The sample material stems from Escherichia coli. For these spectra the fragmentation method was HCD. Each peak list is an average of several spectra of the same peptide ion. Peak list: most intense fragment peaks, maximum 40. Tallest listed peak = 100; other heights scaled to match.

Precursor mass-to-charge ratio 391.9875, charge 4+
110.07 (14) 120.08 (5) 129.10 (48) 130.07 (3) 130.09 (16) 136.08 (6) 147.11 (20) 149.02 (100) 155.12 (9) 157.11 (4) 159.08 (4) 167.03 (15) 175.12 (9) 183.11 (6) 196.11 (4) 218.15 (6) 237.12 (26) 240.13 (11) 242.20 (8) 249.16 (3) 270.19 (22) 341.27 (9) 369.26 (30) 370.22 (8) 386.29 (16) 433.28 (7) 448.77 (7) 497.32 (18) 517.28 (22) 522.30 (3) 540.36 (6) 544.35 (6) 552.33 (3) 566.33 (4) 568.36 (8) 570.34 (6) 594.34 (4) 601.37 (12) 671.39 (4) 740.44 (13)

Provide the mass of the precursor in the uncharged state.
The calculation (m/z − 1.00728) × 4 returns 1563.921 Da.

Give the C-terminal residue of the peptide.
Lysine [K].

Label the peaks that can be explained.
147.11 y_1 +K, 433.28 y_4 +TGK, 570.34 y_5 +H, 740.44 y_7 +GL, 448.77 y_9^2 +GV, 270.19 b_2 +RI, 369.26 b_3 +V, 497.32 b_4 +Q, 249.16 b_4^2, 568.36 b_5 +A, 129.10 y_1-H2O, 130.09 y_1-NH3, 552.33 y_5-H2O, 242.20 a_2, 341.27 a_3, 540.36 a_5, 110.07 immonium H

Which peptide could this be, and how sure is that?
RIVQATGVGLHTGKK (0.99)